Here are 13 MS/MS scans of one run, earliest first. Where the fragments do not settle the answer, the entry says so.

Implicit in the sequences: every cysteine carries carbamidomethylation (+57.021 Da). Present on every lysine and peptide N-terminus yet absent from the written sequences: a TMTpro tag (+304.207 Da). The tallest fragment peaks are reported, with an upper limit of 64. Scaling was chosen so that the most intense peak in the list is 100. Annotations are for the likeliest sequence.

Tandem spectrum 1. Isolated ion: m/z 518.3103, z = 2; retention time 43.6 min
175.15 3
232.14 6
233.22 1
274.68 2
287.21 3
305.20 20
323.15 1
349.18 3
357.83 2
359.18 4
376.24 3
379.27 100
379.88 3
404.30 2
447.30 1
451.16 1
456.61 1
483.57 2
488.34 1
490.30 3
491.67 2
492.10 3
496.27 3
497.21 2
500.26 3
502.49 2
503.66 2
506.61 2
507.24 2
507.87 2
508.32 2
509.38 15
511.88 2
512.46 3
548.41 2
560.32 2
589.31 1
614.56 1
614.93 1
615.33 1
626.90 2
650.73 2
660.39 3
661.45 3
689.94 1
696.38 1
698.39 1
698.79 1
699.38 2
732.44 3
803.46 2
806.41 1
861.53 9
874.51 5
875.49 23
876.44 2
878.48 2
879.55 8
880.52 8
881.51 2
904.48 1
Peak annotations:
- parent-H2O++, 509.38
- b6, 861.53
- y1, 175.15
- b5, 732.44
- y2-NH3, 287.21
- b4, 661.45
- b1, 376.24
- y6, 660.39
- b3, 560.32
Ranking: {"AALTAER": 0.85}
Mass error: +1.5 ppm
Cleavages seen: 5 of 6

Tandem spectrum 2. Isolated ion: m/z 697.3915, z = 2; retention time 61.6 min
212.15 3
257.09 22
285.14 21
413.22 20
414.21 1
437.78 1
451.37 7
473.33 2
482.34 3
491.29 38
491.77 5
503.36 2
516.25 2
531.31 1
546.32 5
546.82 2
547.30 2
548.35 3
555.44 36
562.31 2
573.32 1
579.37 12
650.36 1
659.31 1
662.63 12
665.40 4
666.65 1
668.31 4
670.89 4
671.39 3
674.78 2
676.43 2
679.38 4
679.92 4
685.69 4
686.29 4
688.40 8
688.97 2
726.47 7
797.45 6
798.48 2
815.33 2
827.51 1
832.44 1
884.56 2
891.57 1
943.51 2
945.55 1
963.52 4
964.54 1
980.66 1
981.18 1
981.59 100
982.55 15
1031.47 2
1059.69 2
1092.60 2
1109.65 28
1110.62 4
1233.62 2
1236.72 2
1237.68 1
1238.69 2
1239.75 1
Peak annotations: nothing assigned
Ranking: no peptide assigned

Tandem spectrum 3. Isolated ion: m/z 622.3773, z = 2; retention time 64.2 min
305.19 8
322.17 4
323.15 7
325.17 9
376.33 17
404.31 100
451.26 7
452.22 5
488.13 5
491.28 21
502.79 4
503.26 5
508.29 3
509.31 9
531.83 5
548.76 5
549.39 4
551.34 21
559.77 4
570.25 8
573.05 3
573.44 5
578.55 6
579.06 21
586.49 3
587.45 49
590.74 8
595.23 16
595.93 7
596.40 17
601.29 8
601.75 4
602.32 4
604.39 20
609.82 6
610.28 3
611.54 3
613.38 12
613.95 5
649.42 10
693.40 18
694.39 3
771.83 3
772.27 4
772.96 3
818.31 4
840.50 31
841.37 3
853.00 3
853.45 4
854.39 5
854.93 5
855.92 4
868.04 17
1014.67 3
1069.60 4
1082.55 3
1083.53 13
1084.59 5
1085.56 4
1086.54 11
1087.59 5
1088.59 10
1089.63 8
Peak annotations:
- b1, 404.31
- y7, 840.50
- b2, 551.34
- y6, 693.40
- y5, 596.40
- a1, 376.33
- parent-H2O++, 613.38
- b7, 1069.60
- y6 isotope, 694.39
- y7 isotope, 841.37
Ranking: {"VFPPPVQR": 0.50}

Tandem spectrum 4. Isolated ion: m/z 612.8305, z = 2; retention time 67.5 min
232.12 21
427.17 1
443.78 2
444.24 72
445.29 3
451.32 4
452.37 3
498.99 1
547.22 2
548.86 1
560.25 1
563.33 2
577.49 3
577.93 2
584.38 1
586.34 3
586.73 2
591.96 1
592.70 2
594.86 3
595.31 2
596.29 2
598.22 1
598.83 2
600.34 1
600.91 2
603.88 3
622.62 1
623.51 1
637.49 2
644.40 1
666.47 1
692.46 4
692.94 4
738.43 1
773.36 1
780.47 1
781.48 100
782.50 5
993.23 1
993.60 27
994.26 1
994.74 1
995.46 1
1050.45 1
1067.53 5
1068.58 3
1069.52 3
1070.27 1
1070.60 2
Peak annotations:
- b4, 781.48
- y4, 444.24
- b6, 993.60
- y2, 232.12
- b4 isotope, 782.50
- parent-H2O++, 603.88
- y4 isotope, 445.29
Ranking: {"FTLDPDGR": 0.75}

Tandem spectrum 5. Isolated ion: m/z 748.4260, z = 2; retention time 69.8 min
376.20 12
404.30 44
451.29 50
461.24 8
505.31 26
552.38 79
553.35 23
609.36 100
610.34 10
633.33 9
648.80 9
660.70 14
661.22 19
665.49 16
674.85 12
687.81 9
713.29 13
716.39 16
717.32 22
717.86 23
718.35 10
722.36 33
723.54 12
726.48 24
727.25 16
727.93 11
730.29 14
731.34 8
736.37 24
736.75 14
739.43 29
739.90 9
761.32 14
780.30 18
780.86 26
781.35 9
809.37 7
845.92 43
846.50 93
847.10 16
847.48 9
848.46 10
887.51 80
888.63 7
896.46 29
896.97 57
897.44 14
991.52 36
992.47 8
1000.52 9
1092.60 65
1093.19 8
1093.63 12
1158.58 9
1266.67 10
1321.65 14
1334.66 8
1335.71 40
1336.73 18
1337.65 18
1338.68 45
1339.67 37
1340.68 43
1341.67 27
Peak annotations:
- y5, 609.36
- b6, 887.51
- y10, 1092.60
- b1, 404.30
- y9, 991.52
- parent-H2O++, 739.43
- b2, 505.31
- b10, 1321.65
- a1, 376.20
- y5 isotope, 610.34
- b9, 1158.58
- b7, 1000.52
- y9 isotope, 992.47
- b6 isotope, 888.63
Ranking: {"VTPAVDLSAYR": 0.85}
Mass error: +0.5 ppm
Cleavages seen: 6 of 10
Protein match: histidine kinase (KY5_2455, A0A291Q7K1)
Protein positions: 351-361

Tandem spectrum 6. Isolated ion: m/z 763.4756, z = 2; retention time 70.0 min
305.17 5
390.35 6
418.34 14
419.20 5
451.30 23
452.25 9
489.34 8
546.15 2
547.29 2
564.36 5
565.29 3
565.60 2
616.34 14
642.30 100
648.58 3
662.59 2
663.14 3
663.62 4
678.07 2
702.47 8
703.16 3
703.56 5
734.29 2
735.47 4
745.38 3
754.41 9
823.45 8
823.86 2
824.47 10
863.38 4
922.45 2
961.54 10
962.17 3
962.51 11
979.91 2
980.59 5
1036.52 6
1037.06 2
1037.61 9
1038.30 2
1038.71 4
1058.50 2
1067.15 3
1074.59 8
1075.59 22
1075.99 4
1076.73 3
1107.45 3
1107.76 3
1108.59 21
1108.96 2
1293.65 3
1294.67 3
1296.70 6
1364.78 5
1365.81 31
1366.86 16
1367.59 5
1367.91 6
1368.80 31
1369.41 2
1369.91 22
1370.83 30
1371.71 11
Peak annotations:
- y1, 451.30
- b1, 418.34
- y6-NH3, 962.51
- b7, 961.54
- y1 isotope, 452.25
- b2, 489.34
- y4, 823.45
- b5, 702.47
- b8, 1074.59
- a1, 390.35
- y7, 1036.52
- b1 isotope, 419.20
- y2, 564.36
- y8, 1107.76
Ranking: {"LAGGVCVIK with an M+1 precursor": 0.90}
Cleavages seen: 5 of 8

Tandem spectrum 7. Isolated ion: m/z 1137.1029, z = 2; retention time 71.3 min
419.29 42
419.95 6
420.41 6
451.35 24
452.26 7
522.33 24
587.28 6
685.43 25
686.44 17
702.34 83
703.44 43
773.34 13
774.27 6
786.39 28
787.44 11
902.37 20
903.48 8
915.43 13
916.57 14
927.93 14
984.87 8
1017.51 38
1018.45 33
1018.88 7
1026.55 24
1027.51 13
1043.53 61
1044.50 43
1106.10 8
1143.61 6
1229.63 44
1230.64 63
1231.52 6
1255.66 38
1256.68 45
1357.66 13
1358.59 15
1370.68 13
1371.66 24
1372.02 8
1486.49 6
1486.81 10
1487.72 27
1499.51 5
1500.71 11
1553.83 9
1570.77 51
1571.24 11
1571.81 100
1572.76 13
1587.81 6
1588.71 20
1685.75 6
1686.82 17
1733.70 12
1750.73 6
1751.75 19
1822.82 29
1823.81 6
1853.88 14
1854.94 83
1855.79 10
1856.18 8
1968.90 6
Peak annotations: nothing assigned
Ranking: unassigned

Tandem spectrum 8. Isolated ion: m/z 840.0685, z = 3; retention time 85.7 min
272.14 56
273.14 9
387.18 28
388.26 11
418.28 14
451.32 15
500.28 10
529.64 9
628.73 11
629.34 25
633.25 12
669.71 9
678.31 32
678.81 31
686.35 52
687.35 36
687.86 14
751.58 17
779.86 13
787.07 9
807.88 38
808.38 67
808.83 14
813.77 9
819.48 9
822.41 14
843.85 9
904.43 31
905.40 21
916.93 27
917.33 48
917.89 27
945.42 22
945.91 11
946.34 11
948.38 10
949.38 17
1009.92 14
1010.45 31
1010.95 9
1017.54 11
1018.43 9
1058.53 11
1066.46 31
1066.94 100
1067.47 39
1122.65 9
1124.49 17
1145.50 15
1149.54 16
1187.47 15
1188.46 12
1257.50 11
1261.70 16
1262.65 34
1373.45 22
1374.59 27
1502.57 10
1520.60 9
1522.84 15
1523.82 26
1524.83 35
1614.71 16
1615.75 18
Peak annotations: nothing assigned
Ranking: unknown

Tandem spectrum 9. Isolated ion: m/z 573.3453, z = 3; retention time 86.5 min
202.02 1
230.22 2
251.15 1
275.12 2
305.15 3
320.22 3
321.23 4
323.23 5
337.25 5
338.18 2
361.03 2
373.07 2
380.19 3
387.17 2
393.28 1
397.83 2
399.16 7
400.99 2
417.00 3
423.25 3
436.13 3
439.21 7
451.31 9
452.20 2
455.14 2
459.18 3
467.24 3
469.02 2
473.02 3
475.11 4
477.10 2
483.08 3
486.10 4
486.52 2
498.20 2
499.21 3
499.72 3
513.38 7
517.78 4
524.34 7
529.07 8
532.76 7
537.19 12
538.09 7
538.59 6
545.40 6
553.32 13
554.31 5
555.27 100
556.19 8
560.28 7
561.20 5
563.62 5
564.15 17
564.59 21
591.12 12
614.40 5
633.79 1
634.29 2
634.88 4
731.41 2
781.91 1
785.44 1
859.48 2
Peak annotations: nothing assigned
Ranking: unknown

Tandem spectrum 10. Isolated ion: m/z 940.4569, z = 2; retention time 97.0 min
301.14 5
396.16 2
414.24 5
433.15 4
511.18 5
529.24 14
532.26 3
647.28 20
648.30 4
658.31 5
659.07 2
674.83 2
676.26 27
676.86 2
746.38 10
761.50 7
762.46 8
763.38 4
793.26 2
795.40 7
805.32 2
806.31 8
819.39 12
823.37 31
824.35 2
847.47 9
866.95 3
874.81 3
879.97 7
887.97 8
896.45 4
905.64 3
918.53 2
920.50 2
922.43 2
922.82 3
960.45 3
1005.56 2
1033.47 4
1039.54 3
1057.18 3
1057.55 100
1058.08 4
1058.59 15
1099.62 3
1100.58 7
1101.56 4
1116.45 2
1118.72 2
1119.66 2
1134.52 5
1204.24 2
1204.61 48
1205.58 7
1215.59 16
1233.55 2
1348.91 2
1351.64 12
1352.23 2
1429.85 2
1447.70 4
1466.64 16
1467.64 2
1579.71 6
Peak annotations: nothing assigned
Ranking: no confident match

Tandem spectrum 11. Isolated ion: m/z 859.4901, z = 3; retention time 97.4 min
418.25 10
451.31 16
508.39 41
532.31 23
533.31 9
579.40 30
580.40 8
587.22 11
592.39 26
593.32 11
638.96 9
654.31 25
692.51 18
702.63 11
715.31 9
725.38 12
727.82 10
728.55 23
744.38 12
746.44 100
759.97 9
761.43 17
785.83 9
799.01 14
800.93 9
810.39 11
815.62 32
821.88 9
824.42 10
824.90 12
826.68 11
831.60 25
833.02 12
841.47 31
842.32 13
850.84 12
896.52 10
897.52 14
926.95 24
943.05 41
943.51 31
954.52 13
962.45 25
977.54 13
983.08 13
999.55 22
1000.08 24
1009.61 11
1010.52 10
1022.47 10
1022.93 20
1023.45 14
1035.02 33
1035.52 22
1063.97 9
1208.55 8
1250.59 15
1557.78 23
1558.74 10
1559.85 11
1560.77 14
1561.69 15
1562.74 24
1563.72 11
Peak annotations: nothing assigned
Ranking: no confident match

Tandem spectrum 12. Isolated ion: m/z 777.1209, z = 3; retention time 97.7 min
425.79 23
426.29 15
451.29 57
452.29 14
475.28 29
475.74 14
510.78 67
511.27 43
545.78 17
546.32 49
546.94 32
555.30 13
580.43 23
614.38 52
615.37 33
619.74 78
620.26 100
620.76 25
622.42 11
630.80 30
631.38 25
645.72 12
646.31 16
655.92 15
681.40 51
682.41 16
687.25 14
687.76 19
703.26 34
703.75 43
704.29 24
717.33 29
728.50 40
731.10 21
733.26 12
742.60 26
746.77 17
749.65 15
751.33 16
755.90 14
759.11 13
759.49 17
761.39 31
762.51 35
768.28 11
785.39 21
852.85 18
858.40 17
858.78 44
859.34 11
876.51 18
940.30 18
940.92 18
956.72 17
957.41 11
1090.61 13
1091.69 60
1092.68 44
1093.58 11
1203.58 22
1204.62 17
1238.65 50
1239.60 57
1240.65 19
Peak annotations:
- y12++, 620.26
- b8, 1091.69
- y12, 1238.65
- b8 isotope, 1092.68
- y19++, 956.72
- b4, 751.33
- b17++, 957.41
Ranking: {"LVAYVVAAPPGTALDVAELR": 0.30}

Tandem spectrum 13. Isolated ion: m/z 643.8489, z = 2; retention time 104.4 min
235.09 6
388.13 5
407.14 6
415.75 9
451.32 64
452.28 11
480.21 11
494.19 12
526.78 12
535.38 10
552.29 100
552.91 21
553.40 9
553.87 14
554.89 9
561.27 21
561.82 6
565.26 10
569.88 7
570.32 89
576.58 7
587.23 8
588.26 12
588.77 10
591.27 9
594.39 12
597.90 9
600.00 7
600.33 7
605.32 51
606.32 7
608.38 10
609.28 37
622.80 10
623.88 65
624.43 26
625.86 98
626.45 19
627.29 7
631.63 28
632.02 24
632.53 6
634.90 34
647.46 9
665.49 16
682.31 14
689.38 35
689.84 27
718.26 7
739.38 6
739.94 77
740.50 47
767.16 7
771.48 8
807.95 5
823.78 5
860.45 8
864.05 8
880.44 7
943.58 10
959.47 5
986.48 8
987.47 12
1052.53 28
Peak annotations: nothing assigned
Ranking: no confident match

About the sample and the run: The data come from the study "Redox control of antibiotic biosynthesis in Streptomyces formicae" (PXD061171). The biological material was derived from Streptomyces formicae. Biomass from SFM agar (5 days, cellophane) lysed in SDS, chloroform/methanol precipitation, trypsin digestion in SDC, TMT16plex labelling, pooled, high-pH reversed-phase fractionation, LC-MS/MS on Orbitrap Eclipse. Sample details: material: whole-cell biomass; medium: SFM agar; time: 5 days growth. The peptides come from proteins digested with trypsin. Instrument = Orbitrap Eclipse; fragmentation = CID. Fragment tolerance: 0.5 m/z.